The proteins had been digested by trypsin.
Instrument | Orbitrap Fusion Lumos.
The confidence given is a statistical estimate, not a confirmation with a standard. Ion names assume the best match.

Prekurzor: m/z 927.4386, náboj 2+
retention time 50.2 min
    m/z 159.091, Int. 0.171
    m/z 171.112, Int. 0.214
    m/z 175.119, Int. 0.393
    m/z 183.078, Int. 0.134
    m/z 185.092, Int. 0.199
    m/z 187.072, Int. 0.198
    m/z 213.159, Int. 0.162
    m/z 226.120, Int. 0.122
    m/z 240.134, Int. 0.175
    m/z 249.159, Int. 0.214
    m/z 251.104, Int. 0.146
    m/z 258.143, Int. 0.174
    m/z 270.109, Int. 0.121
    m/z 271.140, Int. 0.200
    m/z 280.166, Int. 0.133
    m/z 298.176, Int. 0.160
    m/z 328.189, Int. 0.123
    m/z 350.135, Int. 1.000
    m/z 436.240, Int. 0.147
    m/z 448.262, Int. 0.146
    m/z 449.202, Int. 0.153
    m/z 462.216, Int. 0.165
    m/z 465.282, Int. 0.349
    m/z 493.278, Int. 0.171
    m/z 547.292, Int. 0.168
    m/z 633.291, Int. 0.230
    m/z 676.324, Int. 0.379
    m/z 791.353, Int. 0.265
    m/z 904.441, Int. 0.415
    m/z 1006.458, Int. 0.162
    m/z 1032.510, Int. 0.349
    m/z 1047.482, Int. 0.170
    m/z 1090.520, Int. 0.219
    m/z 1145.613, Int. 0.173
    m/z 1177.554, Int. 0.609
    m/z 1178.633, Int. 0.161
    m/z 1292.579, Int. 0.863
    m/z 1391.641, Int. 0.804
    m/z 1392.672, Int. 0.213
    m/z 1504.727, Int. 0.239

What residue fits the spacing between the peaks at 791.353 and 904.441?
Gap of 113.088 observed, consistent with residue mass 113.084 for leucine or isoleucine (L/I).

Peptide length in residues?
15 amino acid residues.

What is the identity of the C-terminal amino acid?
Arginine, i.e. R.

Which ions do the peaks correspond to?
159.091: immonium W, 175.119: y1+, 187.072: b2+, 213.159: IV internal, 240.134: EK-H2O internal, 258.143: EK internal, 328.189: IVD internal, 350.135: b3+, 547.292: y4+, 676.324: y5+, 791.353: y6+, 904.441: y7+, 1090.520: y8+, 1177.554: y9+, 1292.579: y10+, 1391.641: y11+, 1504.727: y12+

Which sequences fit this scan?
DAYIVDSWIN(deam)EKEDR, probability 0.99

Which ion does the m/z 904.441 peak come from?
The signal at m/z 904.441 is annotated y7+: the last 7 residues (INEKEDR), charge 1+.

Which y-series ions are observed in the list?
y1, y4, y5, y6, y7, y8, y9, y10, y11 and y12.

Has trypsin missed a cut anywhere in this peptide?
1; cleavage was missed after K12.

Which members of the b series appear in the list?
b2 and b3.